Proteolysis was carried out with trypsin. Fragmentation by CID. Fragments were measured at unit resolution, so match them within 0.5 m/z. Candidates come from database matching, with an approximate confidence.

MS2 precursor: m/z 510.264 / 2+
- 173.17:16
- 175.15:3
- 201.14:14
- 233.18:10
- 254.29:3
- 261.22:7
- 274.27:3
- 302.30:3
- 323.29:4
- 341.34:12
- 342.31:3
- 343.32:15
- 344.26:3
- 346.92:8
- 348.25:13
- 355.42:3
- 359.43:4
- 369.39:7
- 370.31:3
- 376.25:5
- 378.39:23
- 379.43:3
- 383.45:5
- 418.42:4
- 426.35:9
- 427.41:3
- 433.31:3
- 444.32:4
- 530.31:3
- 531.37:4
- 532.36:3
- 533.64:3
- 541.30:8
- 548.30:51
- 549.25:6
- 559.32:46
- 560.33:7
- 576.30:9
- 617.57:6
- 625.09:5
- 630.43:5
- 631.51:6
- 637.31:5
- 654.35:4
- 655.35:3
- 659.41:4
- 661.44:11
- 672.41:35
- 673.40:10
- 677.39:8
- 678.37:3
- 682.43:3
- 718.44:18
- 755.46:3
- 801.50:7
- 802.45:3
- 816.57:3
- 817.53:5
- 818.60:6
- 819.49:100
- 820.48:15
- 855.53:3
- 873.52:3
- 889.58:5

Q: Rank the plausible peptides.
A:
  TVM(+15.99)LDTPAR [high, 99%]

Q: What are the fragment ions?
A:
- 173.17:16 [a2]
- 175.15:3 [y1]
- 201.14:14 [b2]
- 233.18:10 [none]
- 254.29:3 [none]
- 261.22:7 [none]
- 274.27:3 [none]
- 302.30:3 [none]
- 323.29:4 [none]
- 341.34:12 [none]
- 342.31:3 [none]
- 343.32:15 [y3]
- 344.26:3 [none]
- 346.92:8 [none]
- 348.25:13 [b3]
- 355.42:3 [none]
- 359.43:4 [none]
- 369.39:7 [none]
- 370.31:3 [none]
- 376.25:5 [none]
- 378.39:23 [none]
- 379.43:3 [none]
- 383.45:5 [none]
- 418.42:4 [none]
- 426.35:9 [y4-H2O]
- 427.41:3 [y4-H2O isotope]
- 433.31:3 [a4]
- 444.32:4 [y4]
- 530.31:3 [none]
- 531.37:4 [none]
- 532.36:3 [none]
- 533.64:3 [none]
- 541.30:8 [y5-H2O]
- 548.30:51 [a5]
- 549.25:6 [none]
- 559.32:46 [y5]
- 560.33:7 [y5 isotope]
- 576.30:9 [b5]
- 617.57:6 [none]
- 625.09:5 [none]
- 630.43:5 [none]
- 631.51:6 [none]
- 637.31:5 [none]
- 654.35:4 [y6-H2O]
- 655.35:3 [none]
- 659.41:4 [b6-H2O]
- 661.44:11 [none]
- 672.41:35 [y6]
- 673.40:10 [y6 isotope]
- 677.39:8 [b6]
- 678.37:3 [b6 isotope]
- 682.43:3 [none]
- 718.44:18 [none]
- 755.46:3 [none]
- 801.50:7 [y7-H2O]
- 802.45:3 [none]
- 816.57:3 [none]
- 817.53:5 [none]
- 818.60:6 [none]
- 819.49:100 [y7]
- 820.48:15 [y7 isotope]
- 855.53:3 [none]
- 873.52:3 [none]
- 889.58:5 [none]

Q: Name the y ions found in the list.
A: y1, y3, y4, y5, y6 and y7.

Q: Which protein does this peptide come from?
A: Uncharacterized protein (B9G79_08125, A0A1Z3N7T7, Bdellovibrio bacteriovorus), residues 173 to 181.

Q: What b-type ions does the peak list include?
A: b2, b3, b5 and b6.

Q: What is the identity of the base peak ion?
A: Peak at m/z 819.49, assigned y7: the last 7 residues (MLDTPAR), charge 1+.